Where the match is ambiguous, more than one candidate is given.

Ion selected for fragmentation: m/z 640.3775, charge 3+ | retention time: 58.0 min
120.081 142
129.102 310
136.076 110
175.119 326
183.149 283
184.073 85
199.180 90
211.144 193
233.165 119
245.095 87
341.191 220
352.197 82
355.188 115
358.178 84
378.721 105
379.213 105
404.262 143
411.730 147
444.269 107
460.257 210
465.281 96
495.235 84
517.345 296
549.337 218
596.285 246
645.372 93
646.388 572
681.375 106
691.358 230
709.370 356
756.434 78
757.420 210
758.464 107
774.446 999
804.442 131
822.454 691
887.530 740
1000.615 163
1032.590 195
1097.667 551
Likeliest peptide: M[Oxidation]PLHTIIPLLQELTKR (confidence 0.99)
PTMs: oxidation on M1
Molecular formula: C87H151N23O23S
Calculated monoisotopic mass: 1918.1074 Da
Precursor mass error: +1.7 ppm
Intensity explained: 87%
Cleavages seen: 13 of 15
Protein: WD repeat-containing protein 43 (WDR43, Q15061)
Species: Homo sapiens
Neutral mass: 1918.111 Da
Order not shown by the fragments: M1-P2, T14-K15
Peaks accounted for:
mz,ion
175.119,y1
404.262,y3
517.345,y4
646.388,y5
774.446,y6
887.530,y7
444.269,y7++
1000.615,y8
1097.667,y9
549.337,y9++
245.095,b2
358.178,b3
495.235,b4
596.285,b5
709.370,b6
355.188,b6++
822.454,b7
411.730,b7++
460.257,b8++
1032.590,b9
756.434,y6-H2O
757.420,y6-NH3
378.721,y6-H2O++
379.213,y6-NH3++
645.372,b6-CH4SO
691.358,b6-H2O
804.442,b7-H2O
681.375,a6
183.149,int(PL-CO)
211.144,int(PL)
352.197,int(LHT)
465.281,int(LHTI)

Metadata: Species: Homo sapiens. Conditions of this sample: clinical group: histologically normal; time: fetal; material: testis; extract: basic reversed-phase peptide fractionation; method: basic reversed-phase fractionation, LTQ Orbitrap Elite; fraction: 05. Enzyme used for proteolysis: trypsin. Fragmentation: HCD.